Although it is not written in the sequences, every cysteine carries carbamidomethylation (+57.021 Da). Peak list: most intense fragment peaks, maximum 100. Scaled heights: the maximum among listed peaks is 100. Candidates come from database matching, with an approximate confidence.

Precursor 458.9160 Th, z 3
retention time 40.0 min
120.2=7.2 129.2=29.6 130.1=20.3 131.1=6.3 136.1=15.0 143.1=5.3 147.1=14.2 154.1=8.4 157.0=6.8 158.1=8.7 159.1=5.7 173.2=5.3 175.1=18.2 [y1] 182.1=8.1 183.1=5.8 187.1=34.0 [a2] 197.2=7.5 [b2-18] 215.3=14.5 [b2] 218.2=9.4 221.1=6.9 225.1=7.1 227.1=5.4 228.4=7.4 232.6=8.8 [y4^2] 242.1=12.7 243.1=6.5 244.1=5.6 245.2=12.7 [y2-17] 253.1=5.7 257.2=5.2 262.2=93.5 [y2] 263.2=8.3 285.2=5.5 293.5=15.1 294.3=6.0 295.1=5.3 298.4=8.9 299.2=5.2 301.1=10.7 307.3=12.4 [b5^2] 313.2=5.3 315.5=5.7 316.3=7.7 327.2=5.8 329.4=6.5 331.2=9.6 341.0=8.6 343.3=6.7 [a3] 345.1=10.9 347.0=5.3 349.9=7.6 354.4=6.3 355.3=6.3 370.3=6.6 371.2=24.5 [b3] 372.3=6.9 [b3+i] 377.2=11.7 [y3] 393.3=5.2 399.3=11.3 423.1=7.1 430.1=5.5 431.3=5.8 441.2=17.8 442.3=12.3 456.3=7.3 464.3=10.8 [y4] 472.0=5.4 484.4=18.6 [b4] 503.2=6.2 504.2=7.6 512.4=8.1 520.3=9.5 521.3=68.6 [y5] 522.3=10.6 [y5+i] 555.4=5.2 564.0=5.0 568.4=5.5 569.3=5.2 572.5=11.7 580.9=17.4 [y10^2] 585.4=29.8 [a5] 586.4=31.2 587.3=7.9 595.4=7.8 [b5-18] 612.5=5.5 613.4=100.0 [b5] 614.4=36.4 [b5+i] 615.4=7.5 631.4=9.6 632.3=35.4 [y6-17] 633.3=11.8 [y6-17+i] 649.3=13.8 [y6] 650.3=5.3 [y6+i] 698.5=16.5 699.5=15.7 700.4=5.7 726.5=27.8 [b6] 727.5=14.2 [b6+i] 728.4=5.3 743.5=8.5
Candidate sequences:
1. TIRLELQGSN[+0.9840]SR [confident, 99%]
Modified residues: deamidation on N10; Molecular formula: C56H99N19O21; Calculated mass: 1373.7263 Da; Cleavages seen: 10 of 11; Organism: Mus musculus; Residues whose order the peaks leave open: T1-I2

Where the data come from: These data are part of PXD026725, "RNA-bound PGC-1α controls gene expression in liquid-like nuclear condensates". The sample was obtained from Mus musculus. Protease: trypsin. Fragment m/z values are accurate only to about 0.5.